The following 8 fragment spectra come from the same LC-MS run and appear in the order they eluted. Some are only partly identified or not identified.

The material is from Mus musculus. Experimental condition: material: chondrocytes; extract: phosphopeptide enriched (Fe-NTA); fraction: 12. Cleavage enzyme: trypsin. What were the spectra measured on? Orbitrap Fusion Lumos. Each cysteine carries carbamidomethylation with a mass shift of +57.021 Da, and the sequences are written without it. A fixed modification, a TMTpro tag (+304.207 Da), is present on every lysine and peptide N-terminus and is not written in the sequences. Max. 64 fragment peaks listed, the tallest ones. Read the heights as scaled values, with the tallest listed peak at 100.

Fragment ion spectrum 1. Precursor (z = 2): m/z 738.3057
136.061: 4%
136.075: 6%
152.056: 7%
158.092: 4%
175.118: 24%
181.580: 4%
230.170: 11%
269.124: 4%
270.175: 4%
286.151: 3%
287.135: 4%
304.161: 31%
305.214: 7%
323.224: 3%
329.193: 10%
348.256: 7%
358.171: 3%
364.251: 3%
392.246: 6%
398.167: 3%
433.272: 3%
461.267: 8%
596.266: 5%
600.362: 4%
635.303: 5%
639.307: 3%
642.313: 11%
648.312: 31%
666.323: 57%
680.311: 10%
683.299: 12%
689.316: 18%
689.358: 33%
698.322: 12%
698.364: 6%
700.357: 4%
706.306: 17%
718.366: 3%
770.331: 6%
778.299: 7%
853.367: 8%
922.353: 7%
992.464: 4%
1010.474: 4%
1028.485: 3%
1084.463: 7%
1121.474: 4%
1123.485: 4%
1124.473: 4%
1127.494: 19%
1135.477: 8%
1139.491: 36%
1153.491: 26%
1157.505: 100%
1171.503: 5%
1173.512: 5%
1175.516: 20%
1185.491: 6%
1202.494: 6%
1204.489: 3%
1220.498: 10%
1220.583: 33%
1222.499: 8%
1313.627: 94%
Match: SS[+79.9663]M[+15.9949]SSYEER
Match confidence: 95%
Formula: C50[13C]7H92N13[15N]2O26PS
Calculated mass: 1474.5972 Da
Backbone bonds with an ion: 6 of 8
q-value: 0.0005
Protein: Fasciculation and elongation protein zeta-2 (Fez2, Q6TYB5)
Fragment ions:
m/z 304.161: y2
m/z 175.118: y1
m/z 689.316: prec-H3PO4++
m/z 706.306: prec-CH4SO++
m/z 683.299: y5
m/z 853.367: y7-CH4SO
m/z 461.267: b2-H3PO4
m/z 305.214: cleaved tag
m/z 392.246: b1
m/z 770.331: y6
m/z 136.075: Y immonium
m/z 596.266: y4
m/z 287.135: y2-NH3
m/z 158.092: y1-NH3
m/z 364.251: a1
m/z 286.151: y2-H2O

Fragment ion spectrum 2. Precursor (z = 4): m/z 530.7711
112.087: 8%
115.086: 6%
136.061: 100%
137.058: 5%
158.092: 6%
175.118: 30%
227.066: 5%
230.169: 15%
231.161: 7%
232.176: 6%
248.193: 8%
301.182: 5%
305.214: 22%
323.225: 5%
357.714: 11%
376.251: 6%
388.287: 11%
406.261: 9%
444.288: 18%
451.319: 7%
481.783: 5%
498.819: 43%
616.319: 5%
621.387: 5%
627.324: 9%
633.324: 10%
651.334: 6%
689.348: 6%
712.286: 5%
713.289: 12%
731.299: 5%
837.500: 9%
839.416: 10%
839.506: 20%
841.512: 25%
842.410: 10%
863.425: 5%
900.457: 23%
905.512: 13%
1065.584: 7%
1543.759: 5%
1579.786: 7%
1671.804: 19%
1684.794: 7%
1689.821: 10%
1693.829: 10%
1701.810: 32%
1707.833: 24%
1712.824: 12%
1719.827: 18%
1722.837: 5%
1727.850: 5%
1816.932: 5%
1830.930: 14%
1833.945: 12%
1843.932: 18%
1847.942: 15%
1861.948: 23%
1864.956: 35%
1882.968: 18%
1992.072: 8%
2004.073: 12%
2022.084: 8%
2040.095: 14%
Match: RPSS[+79.9663]GGEEEEKAR
Match confidence: 75%
Other possibilities: RPS[+79.9663]SGGEEEEKAR, probability 15%
Protein: Cell cycle and apoptosis regulator protein 2 (Ccar2, Q8VDP4)
Fragment ions, assuming the first:
m/z 175.118: y1
m/z 305.214: cleaved tag
m/z 1847.942: b12-H3PO4
m/z 713.289: b10-NH3++
m/z 357.714: b4-H3PO4++
m/z 112.087: R-NH3 immonium
m/z 231.161: b1++
m/z 1065.584: y6
m/z 158.092: y1-NH3
m/z 689.348: y10-H3PO4++

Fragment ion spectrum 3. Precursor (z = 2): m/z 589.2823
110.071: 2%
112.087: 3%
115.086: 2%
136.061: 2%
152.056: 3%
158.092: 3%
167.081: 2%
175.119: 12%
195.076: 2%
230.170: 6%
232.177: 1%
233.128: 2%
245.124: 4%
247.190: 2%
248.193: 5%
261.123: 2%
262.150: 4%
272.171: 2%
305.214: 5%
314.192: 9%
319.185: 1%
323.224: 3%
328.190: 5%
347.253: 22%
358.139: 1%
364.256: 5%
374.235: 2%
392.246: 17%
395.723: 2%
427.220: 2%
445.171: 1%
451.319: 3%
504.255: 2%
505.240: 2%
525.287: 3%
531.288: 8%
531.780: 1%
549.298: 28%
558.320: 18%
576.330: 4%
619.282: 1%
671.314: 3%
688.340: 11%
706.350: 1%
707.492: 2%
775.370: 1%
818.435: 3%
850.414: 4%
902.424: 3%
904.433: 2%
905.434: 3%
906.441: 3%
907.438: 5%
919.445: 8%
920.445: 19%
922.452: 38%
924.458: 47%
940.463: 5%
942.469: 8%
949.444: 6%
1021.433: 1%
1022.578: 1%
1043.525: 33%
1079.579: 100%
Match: SPS[+79.9663]PYSR
Match confidence: 90%
Other possibilities: S[+79.9663]PSPYSR, probability 10%
Formula: C42[13C]7H78N11[15N]2O18P
Calculated mass: 1176.5501 Da
Backbone bonds with an ion: 3 of 6
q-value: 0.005
Fragment ions, assuming the first:
m/z 558.320: b3-H3PO4
m/z 392.246: b1
m/z 175.119: y1
m/z 688.340: y6-H3PO4
m/z 364.256: a1
m/z 305.214: cleaved tag
m/z 245.124: y2-NH3
m/z 262.150: y2
m/z 818.435: b5-H3PO4
m/z 158.092: y1-NH3
m/z 112.087: R-NH3 immonium
m/z 504.255: y4-H2O
m/z 505.240: y4-NH3

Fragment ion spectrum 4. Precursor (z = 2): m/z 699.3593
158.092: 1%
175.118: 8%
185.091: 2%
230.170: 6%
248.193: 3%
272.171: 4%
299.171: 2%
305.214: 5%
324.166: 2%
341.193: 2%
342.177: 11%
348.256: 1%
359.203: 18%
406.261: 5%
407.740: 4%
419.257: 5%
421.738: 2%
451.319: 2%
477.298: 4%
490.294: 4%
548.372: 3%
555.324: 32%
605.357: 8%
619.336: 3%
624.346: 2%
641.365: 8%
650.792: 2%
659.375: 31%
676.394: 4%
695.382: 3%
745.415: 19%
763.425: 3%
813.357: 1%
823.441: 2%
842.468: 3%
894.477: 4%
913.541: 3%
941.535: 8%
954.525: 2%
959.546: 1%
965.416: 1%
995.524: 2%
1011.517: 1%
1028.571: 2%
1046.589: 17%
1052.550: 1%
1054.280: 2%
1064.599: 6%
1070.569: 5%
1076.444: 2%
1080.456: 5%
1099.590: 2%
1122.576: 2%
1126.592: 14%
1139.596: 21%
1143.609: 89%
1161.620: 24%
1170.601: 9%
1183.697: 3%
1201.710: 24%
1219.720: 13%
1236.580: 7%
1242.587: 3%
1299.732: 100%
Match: TAQAS[+79.9663]PVPSR
Match confidence: 99%
Formula: C50[13C]7H98N15[15N]2O21P
Calculated mass: 1396.7036 Da
Backbone bonds with an ion: 7 of 9
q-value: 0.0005
Protein: Centriole and centriolar satellite protein OFD1 (Ofd1, Q80Z25)
Fragment ions:
m/z 555.324: y5
m/z 745.415: b5-H3PO4
m/z 359.203: y3
m/z 342.177: y3-NH3
m/z 175.118: y1
m/z 941.535: b7-H3PO4
m/z 605.357: b3
m/z 406.261: b1
m/z 305.214: cleaved tag
m/z 477.298: b2
m/z 894.477: y9-H3PO4
m/z 676.394: b4
m/z 842.468: b6-H3PO4
m/z 695.382: y7-H3PO4
m/z 624.346: y6-H3PO4
m/z 341.193: y3-H2O
m/z 823.441: y8-H3PO4
m/z 158.092: y1-NH3

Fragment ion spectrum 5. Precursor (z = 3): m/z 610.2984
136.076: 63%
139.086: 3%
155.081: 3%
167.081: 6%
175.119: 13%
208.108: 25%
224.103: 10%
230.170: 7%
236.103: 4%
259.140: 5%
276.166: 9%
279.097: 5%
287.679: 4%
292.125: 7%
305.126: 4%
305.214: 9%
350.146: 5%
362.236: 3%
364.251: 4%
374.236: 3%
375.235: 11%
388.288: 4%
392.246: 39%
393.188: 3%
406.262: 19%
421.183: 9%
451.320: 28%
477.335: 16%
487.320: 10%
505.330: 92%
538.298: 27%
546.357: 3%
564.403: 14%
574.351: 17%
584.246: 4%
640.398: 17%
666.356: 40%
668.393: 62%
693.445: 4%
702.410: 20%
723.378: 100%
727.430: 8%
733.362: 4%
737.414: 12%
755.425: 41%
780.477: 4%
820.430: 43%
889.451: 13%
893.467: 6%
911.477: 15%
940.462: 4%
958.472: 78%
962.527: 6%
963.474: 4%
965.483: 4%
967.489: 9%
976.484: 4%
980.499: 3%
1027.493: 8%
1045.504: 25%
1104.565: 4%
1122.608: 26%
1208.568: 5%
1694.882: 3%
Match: SLYSSS[+79.9663]PGGAYVTR
Match confidence: 95%
Formula: C71[13C]7H123N18[15N]2O28P
Calculated mass: 1827.8729 Da
Backbone bonds with an ion: 11 of 13
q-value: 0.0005
Protein: Vimentin (Vim, P20152)
Fragment ions:
m/z 723.378: y7
m/z 505.330: b2
m/z 136.076: Y immonium
m/z 668.393: b3
m/z 820.430: y8
m/z 755.425: b4
m/z 666.356: y6
m/z 392.246: b1
m/z 538.298: y4
m/z 640.398: a3
m/z 477.335: a2
m/z 911.477: b6-H3PO4
m/z 889.451: y9-H3PO4
m/z 175.119: y1
m/z 737.414: b4-H2O
m/z 375.235: y3
m/z 487.320: b2-H2O
m/z 276.166: y2
m/z 305.214: cleaved tag
m/z 727.430: a4
m/z 259.140: y2-NH3
m/z 976.484: y10-H3PO4
m/z 364.251: a1
m/z 155.081: PG internal
Probably co-isolated: TPAQYDASELK/3 at m/z 611.01, with y1 451.320, y2 564.403, b3 574.351, y3 693.445, b4 702.410, y4 780.477, b6 980.499

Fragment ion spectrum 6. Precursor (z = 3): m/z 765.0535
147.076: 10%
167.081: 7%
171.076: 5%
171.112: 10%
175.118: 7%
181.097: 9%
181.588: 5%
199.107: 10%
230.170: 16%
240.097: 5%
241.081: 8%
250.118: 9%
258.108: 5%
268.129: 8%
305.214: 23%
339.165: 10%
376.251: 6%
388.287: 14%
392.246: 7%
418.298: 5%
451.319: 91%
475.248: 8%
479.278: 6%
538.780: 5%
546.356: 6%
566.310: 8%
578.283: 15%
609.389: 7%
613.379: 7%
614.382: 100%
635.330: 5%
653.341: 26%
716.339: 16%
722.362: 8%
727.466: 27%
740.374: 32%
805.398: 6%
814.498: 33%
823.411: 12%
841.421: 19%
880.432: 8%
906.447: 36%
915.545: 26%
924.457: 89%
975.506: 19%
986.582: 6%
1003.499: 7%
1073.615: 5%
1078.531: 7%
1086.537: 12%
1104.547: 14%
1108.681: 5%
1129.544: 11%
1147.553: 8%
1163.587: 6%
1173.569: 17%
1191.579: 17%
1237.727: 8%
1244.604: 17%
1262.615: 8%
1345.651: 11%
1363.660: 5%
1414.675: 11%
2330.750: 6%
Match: SSSSSTT[+79.9663]PTSATSLYK
Match confidence: 90%
Other possibilities: SSSSSTTPT[+79.9663]SATSLYK, probability 5%
Formula: C82[13C]14H160N19[15N]4O38P
Calculated mass: 2292.1383 Da
Backbone bonds with an ion: 13 of 15
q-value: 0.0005
Protein: Cingulin-like protein 1 (Cgnl1, Q6AW69)
Fragment ions, assuming the first:
m/z 614.382: y2
m/z 451.319: y1
m/z 924.457: b7-H3PO4
m/z 814.498: y4
m/z 740.374: b5
m/z 727.466: y3
m/z 915.545: y5
m/z 653.341: b4
m/z 305.214: cleaved tag
m/z 841.421: b6
m/z 823.411: b6-H2O
m/z 199.107: PT internal
m/z 171.112: PT-CO internal
m/z 181.097: PT-H2O internal
m/z 722.362: b5-H2O
m/z 566.310: b3
m/z 392.246: b1
m/z 986.582: y6
m/z 479.278: b2
m/z 1073.615: y7
m/z 635.330: b4-H2O

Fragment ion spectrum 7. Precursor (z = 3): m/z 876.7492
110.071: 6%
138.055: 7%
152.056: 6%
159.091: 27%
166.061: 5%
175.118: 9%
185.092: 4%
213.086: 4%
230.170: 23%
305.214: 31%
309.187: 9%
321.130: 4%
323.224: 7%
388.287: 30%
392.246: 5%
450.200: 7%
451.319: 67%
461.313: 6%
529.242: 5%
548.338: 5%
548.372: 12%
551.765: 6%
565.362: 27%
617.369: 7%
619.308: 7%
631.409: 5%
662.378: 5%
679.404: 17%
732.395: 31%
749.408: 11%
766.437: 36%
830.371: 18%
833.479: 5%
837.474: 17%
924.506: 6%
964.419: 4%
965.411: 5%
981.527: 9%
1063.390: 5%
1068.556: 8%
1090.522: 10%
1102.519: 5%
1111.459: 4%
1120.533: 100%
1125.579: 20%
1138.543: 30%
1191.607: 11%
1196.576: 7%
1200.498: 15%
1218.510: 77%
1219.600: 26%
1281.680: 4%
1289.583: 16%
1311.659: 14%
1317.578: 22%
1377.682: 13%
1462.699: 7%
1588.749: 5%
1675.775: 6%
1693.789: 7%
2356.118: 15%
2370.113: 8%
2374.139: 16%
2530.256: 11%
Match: RS[+79.9663]SDSWDVWGSGSASNNK
Match confidence: 80%
Other possibilities: RSS[+79.9663]DSWDVWGSGSASNNK, probability 20%
Protein: ADP-ribosylation factor GTPase-activating protein 1 (Arfgap1, Q9EPJ9)
Fragment ions, assuming the first:
m/z 1120.533: b7-H3PO4
m/z 1218.510: b7
m/z 451.319: y1
m/z 766.437: y4
m/z 305.214: cleaved tag
m/z 732.395: b4-H3PO4
m/z 159.091: W immonium
m/z 565.362: y2
m/z 1219.600: b8-H3PO4
m/z 1317.578: b8
m/z 1125.579: y9
m/z 830.371: b4
m/z 679.404: y3
m/z 837.474: y5
m/z 1289.583: a8
m/z 1200.498: b7-H2O
m/z 1311.659: y10
m/z 749.408: y4-NH3
m/z 981.527: y7
m/z 309.187: b3-H3PO4++
m/z 1068.556: y8
m/z 617.369: b3-H3PO4
m/z 450.200: b5-H2O++
m/z 1462.699: b10-H3PO4
m/z 1693.789: b13-H3PO4
m/z 461.313: b1
m/z 924.506: y6
m/z 548.338: y2-NH3
m/z 662.378: y3-NH3

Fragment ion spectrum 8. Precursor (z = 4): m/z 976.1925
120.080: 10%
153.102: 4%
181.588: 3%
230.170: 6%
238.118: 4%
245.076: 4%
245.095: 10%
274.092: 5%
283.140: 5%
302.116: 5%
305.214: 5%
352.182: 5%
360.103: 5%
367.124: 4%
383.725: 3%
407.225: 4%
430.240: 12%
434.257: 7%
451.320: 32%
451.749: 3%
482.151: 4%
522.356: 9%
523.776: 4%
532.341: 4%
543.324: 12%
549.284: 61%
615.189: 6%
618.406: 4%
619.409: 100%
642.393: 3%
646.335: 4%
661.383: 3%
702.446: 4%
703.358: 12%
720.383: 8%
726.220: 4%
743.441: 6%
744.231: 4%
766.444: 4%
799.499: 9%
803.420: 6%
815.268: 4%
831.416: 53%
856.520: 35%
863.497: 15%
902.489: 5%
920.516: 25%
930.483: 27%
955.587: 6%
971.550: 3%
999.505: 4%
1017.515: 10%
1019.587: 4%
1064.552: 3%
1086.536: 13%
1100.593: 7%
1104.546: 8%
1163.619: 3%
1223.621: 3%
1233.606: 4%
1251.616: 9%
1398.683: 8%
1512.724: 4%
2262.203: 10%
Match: EDPGQVSSFFNS[+79.9663]EEAESGEDEDIVGPM[+15.9949]PAK
Match confidence: 50%
Other possibilities: EDPGQVSSFFNSEEAES[+79.9663]GEDEDIVGPM[+15.9949]PAK, probability 45%
Protein: GPALPP motifs-containing protein 1 (Gpalpp1, Q69ZC8)
Fragment ions, assuming the first:
m/z 619.409: y3
m/z 549.284: b2
m/z 831.416: b5
m/z 856.520: y6-CH4SO
m/z 451.320: y1
m/z 930.483: b6
m/z 920.516: y6
m/z 863.497: y5
m/z 1086.536: b8-H2O
m/z 703.358: b4
m/z 245.095: PM[+15.9949] internal
m/z 1017.515: b7
m/z 120.080: F immonium
m/z 799.499: y5-CH4SO
m/z 522.356: y2
m/z 1251.616: b9
m/z 1104.546: b8
m/z 1398.683: b10
m/z 434.257: b1
m/z 955.587: y7-CH4SO
m/z 803.420: a5
m/z 902.489: a6
m/z 283.140: PGQ internal
m/z 305.214: cleaved tag
m/z 360.103: DED internal
m/z 302.116: GPM[+15.9949] internal
m/z 702.446: y4-CH4SO
m/z 646.335: b3
m/z 766.444: y4
m/z 1512.724: b11
m/z 999.505: b7-H2O
m/z 1233.606: b9-H2O
m/z 245.076: ED internal
m/z 1019.587: y7
m/z 383.725: y4++
m/z 1223.621: a9